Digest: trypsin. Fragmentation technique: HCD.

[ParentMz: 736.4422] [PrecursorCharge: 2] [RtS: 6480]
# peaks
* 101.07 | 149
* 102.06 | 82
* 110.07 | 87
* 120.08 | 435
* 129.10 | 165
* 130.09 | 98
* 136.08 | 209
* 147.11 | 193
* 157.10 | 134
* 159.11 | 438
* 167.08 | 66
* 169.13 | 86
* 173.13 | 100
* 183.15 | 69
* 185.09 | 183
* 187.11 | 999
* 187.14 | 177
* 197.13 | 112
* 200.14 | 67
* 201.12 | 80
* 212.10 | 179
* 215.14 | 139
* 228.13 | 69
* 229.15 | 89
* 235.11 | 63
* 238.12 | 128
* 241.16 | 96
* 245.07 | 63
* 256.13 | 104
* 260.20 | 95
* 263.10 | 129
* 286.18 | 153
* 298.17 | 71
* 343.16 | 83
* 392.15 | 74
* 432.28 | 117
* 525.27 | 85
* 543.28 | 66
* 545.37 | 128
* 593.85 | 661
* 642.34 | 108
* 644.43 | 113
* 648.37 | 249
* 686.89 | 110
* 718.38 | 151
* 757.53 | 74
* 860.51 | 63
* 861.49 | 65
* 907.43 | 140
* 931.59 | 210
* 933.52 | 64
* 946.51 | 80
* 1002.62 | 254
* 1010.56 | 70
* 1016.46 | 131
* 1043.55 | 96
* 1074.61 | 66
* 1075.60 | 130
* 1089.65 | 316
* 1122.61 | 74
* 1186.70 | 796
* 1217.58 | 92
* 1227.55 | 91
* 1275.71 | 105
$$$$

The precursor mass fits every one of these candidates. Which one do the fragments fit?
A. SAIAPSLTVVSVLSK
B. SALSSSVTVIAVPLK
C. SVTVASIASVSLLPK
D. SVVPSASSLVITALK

D, peptide SVVPSASSLVITALK. Matched b and y ions by option: 1 for A, 2 for B, 2 for C and 13 for D.

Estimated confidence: firm, 99%
Ion assignments: 129.10 -> y1-H2O+ | 130.09 -> y1-NH3+ | 147.11 -> y1+ | 157.10 -> PS-CO internal | 159.11 -> a2+ | 167.08 -> PS-H2O internal | 169.13 -> VP-CO internal | 173.13 -> SL-CO internal | 185.09 -> PS internal | 187.11 -> b2+ | 187.14 -> IT-CO internal | 197.13 -> VP internal | 201.12 -> SL internal | 215.14 -> IT internal | 238.12 -> PSA-H2O internal | 256.13 -> PSA internal | 260.20 -> y2+ | 286.18 -> b3+ | 343.16 -> PSAS internal | 432.28 -> y4+ | 543.28 -> PSASSL internal | 545.37 -> y5+ | 593.85 -> y12++ | 644.43 -> y6+ | 757.53 -> y7+ | 931.59 -> y9+ | 1002.62 -> y10+ | 1089.65 -> y11+ | 1186.70 -> y12+